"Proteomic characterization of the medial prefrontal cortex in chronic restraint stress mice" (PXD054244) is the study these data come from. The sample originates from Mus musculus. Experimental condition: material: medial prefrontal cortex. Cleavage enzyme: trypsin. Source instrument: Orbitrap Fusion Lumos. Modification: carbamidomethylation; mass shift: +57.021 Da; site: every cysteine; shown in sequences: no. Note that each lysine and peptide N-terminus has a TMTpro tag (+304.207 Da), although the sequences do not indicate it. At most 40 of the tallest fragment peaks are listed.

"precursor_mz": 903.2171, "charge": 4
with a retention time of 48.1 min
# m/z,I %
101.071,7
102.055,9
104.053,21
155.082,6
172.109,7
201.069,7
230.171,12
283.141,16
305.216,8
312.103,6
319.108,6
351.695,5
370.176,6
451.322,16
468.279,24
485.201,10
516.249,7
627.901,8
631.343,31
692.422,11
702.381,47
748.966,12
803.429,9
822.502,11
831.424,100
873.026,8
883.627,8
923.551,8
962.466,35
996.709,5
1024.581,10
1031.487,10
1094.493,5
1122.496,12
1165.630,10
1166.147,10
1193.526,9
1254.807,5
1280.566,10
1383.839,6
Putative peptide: YYAEMCASPGQSDTTFLEEELKK
Est. probability: 0.99
Modifications: only the fixed ones
Chemical formula: C141[13C]21H252N30[15N]6O51S2
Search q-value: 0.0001
Protein: Glucose 1,6-bisphosphate synthase (Pgm2l1, Q8CAA7)
Residues: 577-599
Species: Mus musculus
Observed mass: 3608.839 Da
Ion assignments:
101.071  immonium Q
102.055  immonium E
104.053  immonium M
155.082  PG internal
283.141  PGQ internal
305.216  whole tag
319.108  CAS internal
370.176  SPGQ internal
451.322  y1
468.279  b1
485.201  PGQSD internal
627.901  y5²⁺
631.343  b2
692.422  y6²⁺
702.381  b3
748.966  y7²⁺
803.429  a4
822.502  y8²⁺
831.424  b4
873.026  y9²⁺
883.627  y2
923.551  y10²⁺
962.466  b5
996.709  y3
1024.581  y12²⁺
1122.496  b6
1193.526  b7
1254.807  y5
1280.566  b8
1383.839  y6